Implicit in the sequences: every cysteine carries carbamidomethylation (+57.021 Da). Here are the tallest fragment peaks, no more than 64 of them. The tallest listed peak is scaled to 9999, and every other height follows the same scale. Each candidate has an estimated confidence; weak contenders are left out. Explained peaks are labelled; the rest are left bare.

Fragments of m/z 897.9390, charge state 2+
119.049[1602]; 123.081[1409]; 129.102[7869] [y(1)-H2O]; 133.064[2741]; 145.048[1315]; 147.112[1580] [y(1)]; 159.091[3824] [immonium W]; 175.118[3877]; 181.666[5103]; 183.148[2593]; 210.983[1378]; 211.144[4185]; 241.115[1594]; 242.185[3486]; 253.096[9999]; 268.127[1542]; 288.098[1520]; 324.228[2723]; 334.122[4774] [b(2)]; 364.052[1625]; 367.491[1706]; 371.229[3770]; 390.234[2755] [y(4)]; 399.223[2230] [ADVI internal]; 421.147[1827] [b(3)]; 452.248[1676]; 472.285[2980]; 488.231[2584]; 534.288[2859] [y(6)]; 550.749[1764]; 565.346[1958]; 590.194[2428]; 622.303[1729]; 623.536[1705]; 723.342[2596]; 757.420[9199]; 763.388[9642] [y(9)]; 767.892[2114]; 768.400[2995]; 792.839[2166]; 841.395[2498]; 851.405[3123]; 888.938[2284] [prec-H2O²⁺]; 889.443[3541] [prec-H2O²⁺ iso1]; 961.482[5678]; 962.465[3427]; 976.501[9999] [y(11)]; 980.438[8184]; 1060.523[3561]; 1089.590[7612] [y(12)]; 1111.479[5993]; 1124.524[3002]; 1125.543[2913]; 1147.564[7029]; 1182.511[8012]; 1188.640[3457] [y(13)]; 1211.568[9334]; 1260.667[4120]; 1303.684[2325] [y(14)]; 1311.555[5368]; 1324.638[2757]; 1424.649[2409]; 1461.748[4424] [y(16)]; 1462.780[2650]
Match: WM[Oxidation]SADVINVSAAGSSVGK (confidence 80%); alternatively W[Oxidation]MSADVINVSAAGSSVGK (confidence 15%)
Source protein: Aspartate carbamoyltransferase catalytic subunit (pyrB, P9WIT7) | Measured neutral mass: 1793.863 Da
Likely interfering peptide: LKELEAMEQTGGFEGR [z=2] - y(1) 175.12, b(2) 242.19, b(3) 371.23, y(7) 723.34, y(9) 980.44, y(10) 1111.48, y(11) 1182.51, y(12) 1311.56, y(13) 1424.65

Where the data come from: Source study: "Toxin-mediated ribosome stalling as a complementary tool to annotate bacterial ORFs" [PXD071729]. Sample organism: Mycobacterium tuberculosis H37Rv. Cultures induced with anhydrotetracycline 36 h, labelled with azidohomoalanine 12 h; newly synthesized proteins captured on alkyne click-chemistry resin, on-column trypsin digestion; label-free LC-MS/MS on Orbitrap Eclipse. The digestion used trypsin. Mass spectrometer: Orbitrap Eclipse.